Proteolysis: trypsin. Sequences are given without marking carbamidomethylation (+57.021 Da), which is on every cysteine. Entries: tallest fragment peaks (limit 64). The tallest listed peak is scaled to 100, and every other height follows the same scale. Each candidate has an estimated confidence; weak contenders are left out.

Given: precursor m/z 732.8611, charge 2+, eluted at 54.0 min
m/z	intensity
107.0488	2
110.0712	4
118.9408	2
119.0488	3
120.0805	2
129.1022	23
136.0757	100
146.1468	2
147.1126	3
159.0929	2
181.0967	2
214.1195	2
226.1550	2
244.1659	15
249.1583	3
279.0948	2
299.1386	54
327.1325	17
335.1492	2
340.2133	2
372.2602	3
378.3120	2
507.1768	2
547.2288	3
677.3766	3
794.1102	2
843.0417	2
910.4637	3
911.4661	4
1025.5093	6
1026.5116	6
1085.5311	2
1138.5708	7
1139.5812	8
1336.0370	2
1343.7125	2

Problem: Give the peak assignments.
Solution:
- y1 +K, 147.1126
- y2 +P, 244.1659
- y3 +K, 372.2602
- y7, 910.4637
- y8 +D, 1025.5093
- y9 +L, 1138.5708
- b2 +YY, 327.1325
- y1-H2O, 129.1022
- y2-H2O, 226.1550
- a2, 299.1386
- internal DY, 279.0948
- immonium F, 120.0805
- immonium Y, 136.0757
- y8 iso1, 1026.5116
- y9 iso1, 1139.5812

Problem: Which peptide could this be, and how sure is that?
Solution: YYLDYNNFKPK 99%

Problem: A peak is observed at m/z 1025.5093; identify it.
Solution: It is y8 at m/z 1025.5093: the last 8 residues (DYNNFKPK), charge 1+.